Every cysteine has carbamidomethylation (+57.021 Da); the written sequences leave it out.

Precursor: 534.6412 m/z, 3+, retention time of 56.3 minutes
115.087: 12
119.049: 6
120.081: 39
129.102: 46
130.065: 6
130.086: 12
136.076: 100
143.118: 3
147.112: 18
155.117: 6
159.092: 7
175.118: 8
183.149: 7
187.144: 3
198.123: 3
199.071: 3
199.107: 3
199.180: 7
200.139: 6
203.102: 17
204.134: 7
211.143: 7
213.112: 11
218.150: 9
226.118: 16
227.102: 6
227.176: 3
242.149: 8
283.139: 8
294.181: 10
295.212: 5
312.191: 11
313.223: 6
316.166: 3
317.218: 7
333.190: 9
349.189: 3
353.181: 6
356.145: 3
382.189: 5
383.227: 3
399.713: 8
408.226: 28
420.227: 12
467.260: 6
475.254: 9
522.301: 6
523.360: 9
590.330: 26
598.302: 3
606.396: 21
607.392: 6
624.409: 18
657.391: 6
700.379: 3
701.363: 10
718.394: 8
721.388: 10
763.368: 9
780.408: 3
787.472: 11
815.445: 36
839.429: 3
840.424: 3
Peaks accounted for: y1+ = 147.112; y2+ = 218.150; y3+ = 349.189; y4+ = 420.227; y6+ = 590.330; y7+ = 718.394; y8+ = 815.445; y8++ = 408.226; b3+ = 313.223; b5+ = 523.360; b6+ = 624.409; b7+ = 787.472; y1-H2O+ = 129.102; y1-NH3+ = 130.086; y2-H2O+ = 200.139; y7-NH3+ = 701.363; y8-NH3++ = 399.713; b3-H2O+ = 295.212; b6-H2O+ = 606.396; int. PL-CO = 183.149; int. PQ-CO = 198.123; int. PL = 211.143; int. PQ = 226.118; int. GLA = 242.149; int. PQG = 283.139; int. PLT-H2O = 294.181; int. PLT = 312.191; int. APLT = 383.227; int. PQGLA = 467.260; int. PLTY = 475.254; int. PQGLAM = 598.302; immonium Y = 136.076
Peptide call: KLAPLTYPQGLAMAK, probability 0.99
Monoisotopic mass: 1600.9011 Da | Precursor error: +0.4 ppm | Share of listed intensity explained: 68% | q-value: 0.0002 | Protein's organism: Dreissena polymorpha

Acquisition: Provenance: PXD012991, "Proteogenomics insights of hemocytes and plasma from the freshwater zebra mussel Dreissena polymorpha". The sample is from Dreissena polymorpha. The sample was digested using trypsin. Which instrument? Q Exactive.